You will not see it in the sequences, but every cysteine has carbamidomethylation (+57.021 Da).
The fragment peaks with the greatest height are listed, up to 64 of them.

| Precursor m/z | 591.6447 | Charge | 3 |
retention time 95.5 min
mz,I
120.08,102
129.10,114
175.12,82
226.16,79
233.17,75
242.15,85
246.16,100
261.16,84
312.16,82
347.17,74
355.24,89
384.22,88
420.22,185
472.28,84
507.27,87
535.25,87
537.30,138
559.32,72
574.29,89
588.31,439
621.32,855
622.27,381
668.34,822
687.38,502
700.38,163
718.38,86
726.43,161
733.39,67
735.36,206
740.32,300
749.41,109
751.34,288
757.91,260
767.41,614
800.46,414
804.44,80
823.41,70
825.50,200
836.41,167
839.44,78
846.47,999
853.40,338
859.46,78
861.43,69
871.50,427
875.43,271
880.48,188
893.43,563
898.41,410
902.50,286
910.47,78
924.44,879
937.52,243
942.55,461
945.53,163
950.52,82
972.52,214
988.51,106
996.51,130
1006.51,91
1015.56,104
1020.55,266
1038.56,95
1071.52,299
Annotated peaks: y1 +R 175.12; y4 +SGT 420.22; y5 +D 535.25; y6 +S 622.27; y7 +L 735.36; y8 +T 836.41; y9 +G 893.43; y10 +L 1006.51; b6 668.34; b7 +V 767.41; b8 +L 880.48; b9 +G 937.52; b10 +T 1038.56; y9-H2O 875.43; y10-H2O 988.51; b7-H2O 749.41; b10-H2O 1020.55
Plausible peptides: {"LRPGEDVLGTLSDSGTR": 0.99}
Matched intensity: 30% | Bonds covered: 9 of 16 | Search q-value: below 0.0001 | Taxon: Toxoplasma gondii | Precursor neutral mass: 1771.912 Da | Stretches of unproven order: L1-D6, S14-T16
Likely co-fragmented peptide: AAVAALVGVADAR, charge 2, m/z 592.35; its peaks: b3 242.15; y2 246.16; b5 384.22; y6 588.31; y7 687.38; y8 800.46; y9 871.50

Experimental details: Species listed for the study: Homo sapiens and Toxoplasma gondii RH. Sample details: strain: RH AP2XII-1 mAID / AP2XI-2 mAID; material: infected human foreskin fibroblast cells; genotype: AP2XII-1 and AP2XI-2 conditional double knockdown (auxin-inducible degron); treatment: indole-3-acetic acid (AP2 depletion); time: 48 h; medium: DMEM with 10% fetal bovine serum. Digested with trypsin. Instrument for these spectra: Q Exactive HF.